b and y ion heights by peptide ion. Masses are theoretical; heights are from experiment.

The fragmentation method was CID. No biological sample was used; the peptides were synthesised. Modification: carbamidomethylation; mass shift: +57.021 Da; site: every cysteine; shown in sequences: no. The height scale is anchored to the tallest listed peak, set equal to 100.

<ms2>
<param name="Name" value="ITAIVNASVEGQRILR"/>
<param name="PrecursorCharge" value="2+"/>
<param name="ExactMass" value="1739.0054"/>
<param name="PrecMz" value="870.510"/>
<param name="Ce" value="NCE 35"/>
<mz>286.176 399.260 401.287 485.793 498.329 529.309 557.388 564.828 612.372 621.849 670.370 671.383 683.409 685.447 727.926 742.468 763.444 770.441 783.454 813.968 970.579 998.552 1055.573 1057.611 1128.648 1183.632 1242.691 1339.733 1341.760 1452.817 1565.901</mz>
<intensity>5.7 3.8 7.6 1.9 3.8 7.6 32.1 13.2 3.8 7.6 3.8 3.8 5.7 100.0 11.3 67.9 17.0 3.8 3.8 9.4 5.7 7.6 96.2 7.6 7.6 26.4 9.4 9.4 7.6 5.7 35.8</intensity>
<ann>"b3" "b4" "y3" "y8²⁺" "b5" "y9²⁺" "y4" "y10²⁺" "b6" "y11²⁺" "b13²⁺" "y12²⁺" "b7" "y5" "y13²⁺" "y6" "y14²⁺" "b8" "b15²⁺" "y15²⁺" "y8" "b10" "b11" "y9" "y10" "b12" "y11" "b13" "y12" "b14" "b15"</ann>
</ms2>

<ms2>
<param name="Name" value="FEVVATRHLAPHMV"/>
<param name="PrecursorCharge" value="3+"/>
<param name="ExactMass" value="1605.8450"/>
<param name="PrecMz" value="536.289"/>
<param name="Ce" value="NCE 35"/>
<mz>242.123 249.127 277.118 277.641 376.187 386.186 402.713 470.754 475.255 480.763 483.238 527.296 554.276 562.814 566.806 611.341 616.340 665.874 679.870 730.396 745.390 803.441 804.419 940.500 1124.621</mz>
<intensity>1.0 27.0 33.0 6.0 11.0 6.0 4.0 10.0 3.0 3.0 19.0 18.0 7.0 5.0 36.0 2.0 47.0 87.0 100.0 17.0 5.0 2.0 3.0 2.0 3.0</intensity>
<ann>"y4²⁺" "y2" "b2" "y5²⁺" "b3" "y3" "y7²⁺" "b8²⁺" "b4" "y8²⁺" "y4" "b9²⁺" "y5" "b10²⁺" "y10²⁺" "b11²⁺" "y11²⁺" "y12²⁺" "b12²⁺" "y13²⁺" "b13²⁺" "b7" "y7" "b8" "b10"</ann>
</ms2>

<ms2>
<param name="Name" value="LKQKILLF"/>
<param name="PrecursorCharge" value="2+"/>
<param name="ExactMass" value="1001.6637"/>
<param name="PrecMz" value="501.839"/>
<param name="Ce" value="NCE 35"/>
<mz>166.086 242.186 279.170 306.216 362.758 370.245 392.254 419.300 445.297 611.424 633.433 724.508 761.492 837.592</mz>
<intensity>14.0 16.0 18.0 1.0 5.0 14.0 4.0 100.0 24.0 11.0 9.0 25.0 47.0 25.0</intensity>
<ann>"y1" "b2" "y2" "b5²⁺" "b6²⁺" "b3" "y3" "b7²⁺" "y7²⁺" "b5" "y5" "b6" "y6" "b7"</ann>
</ms2>

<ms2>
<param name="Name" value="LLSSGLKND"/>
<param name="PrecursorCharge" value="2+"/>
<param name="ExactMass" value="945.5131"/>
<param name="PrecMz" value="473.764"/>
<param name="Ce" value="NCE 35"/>
<mz>227.175 248.088 314.207 360.680 376.183 401.239 407.245 417.222 458.261 489.267 546.288 571.345 633.320 699.440 720.352 813.483 833.436</mz>
<intensity>35.0 5.0 7.0 3.0 7.0 2.0 6.0 3.0 3.0 4.0 11.0 5.0 12.0 6.0 100.0 3.0 3.0</intensity>
<ann>"b2" "y2" "b3" "y7²⁺" "y3" "b4" "b8²⁺" "y8²⁺" "b5" "y4" "y5" "b6" "y6" "b7" "y7" "b8" "y8"</ann>
</ms2>